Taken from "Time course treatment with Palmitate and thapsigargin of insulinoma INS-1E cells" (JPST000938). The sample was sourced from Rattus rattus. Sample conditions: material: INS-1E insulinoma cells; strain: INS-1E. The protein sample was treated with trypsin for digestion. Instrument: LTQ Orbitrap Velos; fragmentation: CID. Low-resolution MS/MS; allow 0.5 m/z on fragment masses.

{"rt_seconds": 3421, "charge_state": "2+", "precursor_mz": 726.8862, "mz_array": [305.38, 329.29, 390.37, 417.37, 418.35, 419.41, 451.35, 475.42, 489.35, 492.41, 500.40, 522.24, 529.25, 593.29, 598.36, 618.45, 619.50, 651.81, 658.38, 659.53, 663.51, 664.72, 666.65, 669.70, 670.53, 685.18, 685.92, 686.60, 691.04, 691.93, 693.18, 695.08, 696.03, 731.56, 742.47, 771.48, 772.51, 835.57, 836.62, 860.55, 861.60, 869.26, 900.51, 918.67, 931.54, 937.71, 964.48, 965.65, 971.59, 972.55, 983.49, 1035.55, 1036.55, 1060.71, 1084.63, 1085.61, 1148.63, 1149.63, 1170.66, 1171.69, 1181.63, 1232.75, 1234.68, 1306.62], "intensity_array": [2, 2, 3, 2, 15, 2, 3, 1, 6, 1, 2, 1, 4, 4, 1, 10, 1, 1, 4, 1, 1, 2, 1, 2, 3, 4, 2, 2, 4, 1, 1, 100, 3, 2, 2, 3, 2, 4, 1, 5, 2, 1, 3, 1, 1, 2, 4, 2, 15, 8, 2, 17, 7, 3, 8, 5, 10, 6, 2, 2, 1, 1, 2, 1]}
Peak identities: 522.24 [y4], 593.29 [y5 +A], 835.57 [y7 +IE], 964.48 [y8 +E], 1035.55 [y9 +A], 418.35 [b1 +[+304.2054]-I], 489.35 [b2 +A], 618.45 [b3 +E], 731.56 [b4 +I], 860.55 [b5 +E], 931.54 [b6 +A], 1060.71 [b7 +E], 390.37 [a1], 419.41 [b1 iso1], 619.50 [b3 iso1], 836.62 [y7 iso1], 861.60 [b5 iso1], 965.65 [y8 iso1], 1036.55 [y9 iso1]
What it could be:
1. [+304.2054]-IAEIEAEM[+15.9949]AR: 99%
Modifications: an iTRAQ 8-plex tag on the N-terminus and oxidation on M8
Elemental formula: C54[13C]7H105N16[15N]O21S
Monoisotopic mass: 1451.7597 Da
Mass error: -1.3 ppm
Bonds covered: 7 of 9
Protein match: Developmentally-regulated GTP-binding protein 1 (Drg1, Q5I0F0)
Neutral mass: 1451.758 Da
Residues whose order the peaks leave open: M8-R10